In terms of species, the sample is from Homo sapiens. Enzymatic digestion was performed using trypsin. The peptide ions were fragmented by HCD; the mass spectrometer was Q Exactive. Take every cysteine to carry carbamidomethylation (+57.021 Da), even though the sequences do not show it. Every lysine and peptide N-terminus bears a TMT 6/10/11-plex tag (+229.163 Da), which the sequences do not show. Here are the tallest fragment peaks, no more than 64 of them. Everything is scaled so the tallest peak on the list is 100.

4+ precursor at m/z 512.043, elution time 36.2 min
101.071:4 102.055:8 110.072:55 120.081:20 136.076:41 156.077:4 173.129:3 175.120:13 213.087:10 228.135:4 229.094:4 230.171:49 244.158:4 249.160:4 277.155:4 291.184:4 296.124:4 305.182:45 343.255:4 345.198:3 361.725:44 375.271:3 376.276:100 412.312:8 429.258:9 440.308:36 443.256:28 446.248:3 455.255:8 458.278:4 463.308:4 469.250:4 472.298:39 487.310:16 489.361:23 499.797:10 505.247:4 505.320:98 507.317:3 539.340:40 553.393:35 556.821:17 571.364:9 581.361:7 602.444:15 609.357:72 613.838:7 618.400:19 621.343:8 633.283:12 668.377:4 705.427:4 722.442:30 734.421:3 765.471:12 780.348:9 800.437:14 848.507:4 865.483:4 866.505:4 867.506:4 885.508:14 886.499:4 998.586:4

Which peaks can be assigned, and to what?
| m/z | ion |
|---|---|
| 376.276 | y1 |
| 505.320 | y2 |
| 618.400 | y3 |
| 705.427 | y4 |
| 343.255 | b1 |
| 472.298 | b2 |
| 609.357 | b3 |
| 305.182 | b3^2 |
| 722.442 | b4 |
| 361.725 | b4^2 |
| 885.508 | b5 |
| 443.256 | b5^2 |
| 998.586 | b6 |
| 499.797 | b6^2 |
| 556.821 | b7^2 |
| 613.838 | b8^2 |
| 487.310 | y2-18 |
| 244.158 | y2-18^2 |
| 581.361 | a3 |
| 228.135 | internal LN |
| 229.094 | internal NN |
| 249.160 | internal LY-28 |
| 277.155 | internal LY |
| 102.055 | immonium E |
| 110.072 | immonium H |
| 136.076 | immonium Y |
| 230.171 | cleaved tag |

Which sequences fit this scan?
* LEHLYLNNNSIEK, 99%